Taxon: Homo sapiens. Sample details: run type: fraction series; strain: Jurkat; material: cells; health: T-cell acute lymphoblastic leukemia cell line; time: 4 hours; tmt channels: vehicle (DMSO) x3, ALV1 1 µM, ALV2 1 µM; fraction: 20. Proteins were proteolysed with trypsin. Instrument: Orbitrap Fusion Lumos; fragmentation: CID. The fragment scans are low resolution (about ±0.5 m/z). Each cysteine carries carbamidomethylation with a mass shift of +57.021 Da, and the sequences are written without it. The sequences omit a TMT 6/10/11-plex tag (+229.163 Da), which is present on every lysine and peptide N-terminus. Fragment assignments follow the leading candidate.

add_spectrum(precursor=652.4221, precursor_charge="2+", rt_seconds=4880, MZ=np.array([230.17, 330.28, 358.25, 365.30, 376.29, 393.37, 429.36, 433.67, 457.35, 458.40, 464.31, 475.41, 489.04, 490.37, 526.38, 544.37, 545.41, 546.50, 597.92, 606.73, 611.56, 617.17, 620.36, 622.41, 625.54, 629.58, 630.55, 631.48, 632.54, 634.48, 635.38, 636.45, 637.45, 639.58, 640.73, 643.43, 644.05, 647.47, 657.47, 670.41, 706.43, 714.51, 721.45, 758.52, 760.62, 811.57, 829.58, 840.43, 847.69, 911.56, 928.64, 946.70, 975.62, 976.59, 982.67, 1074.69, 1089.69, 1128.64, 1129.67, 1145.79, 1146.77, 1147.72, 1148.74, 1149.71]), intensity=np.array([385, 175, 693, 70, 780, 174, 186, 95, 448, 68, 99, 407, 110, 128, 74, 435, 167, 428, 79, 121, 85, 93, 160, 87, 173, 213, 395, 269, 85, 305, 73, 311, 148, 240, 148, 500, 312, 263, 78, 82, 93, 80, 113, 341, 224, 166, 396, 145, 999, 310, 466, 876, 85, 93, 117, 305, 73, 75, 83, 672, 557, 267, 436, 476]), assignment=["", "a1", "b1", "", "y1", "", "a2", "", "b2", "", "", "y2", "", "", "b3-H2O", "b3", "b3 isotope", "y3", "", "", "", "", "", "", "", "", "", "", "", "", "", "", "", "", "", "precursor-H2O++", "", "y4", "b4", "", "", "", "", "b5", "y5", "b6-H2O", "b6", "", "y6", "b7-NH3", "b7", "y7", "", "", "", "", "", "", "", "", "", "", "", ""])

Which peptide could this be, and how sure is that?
{"QVSLTAVK": "very high, 99%"}

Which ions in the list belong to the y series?
y1, y2, y3, y4, y5, y6 and y7.